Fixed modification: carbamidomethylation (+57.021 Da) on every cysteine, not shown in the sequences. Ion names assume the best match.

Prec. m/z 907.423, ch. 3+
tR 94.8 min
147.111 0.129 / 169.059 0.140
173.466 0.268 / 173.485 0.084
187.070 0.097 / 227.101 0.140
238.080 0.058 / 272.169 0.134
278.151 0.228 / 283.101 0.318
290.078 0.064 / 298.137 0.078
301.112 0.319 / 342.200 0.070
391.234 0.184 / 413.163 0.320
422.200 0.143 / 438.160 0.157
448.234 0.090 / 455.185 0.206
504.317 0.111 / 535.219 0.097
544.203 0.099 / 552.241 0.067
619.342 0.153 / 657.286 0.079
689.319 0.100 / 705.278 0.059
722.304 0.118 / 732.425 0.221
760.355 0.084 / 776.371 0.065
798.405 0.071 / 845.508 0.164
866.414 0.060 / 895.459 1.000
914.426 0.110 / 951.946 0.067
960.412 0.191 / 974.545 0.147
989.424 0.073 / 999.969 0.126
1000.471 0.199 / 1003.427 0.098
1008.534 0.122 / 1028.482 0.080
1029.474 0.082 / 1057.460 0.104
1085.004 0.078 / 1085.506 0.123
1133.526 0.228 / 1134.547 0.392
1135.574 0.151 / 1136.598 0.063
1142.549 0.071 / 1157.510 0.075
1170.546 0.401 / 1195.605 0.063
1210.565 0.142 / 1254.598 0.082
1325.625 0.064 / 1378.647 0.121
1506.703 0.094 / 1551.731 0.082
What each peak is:
147.111	y1
278.151	y2
391.234	y3
504.317	y4
619.342	y5
732.425	y6
845.508	y7
974.545	y8
1378.647	y11
1506.703	y13
866.414	y15++
999.969	y18++
1028.482	y19++
1085.004	y20++
1133.526	y21++
1210.565	y23++
187.070	b2
301.112	b3
455.185	b5
552.241	b6
722.304	b8
989.424	b11
169.059	b2-H2O
283.101	b3-H2O
438.160	b5-NH3
705.278	b8-NH3
290.078	internal EC
342.200	internal ILD
422.200	internal PGPP(ox)G
1000.471	y18++ iso1
1085.506	y20++ iso1
Suggested sequence: EGNPGPP(ox)GPP(ox)GPQGADECEILDIIMK
How sure: 0.70
Lower-ranked matches: -
Neutral mass: 2719.247 Da

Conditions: Source species: Labeo rohita. Conditions of this sample: material: intestine tissue; treatment: vehicle (PBS injection); time: 48 hours post infection. Enzyme used for proteolysis: trypsin. Data were collected with HCD fragmentation on Orbitrap Fusion.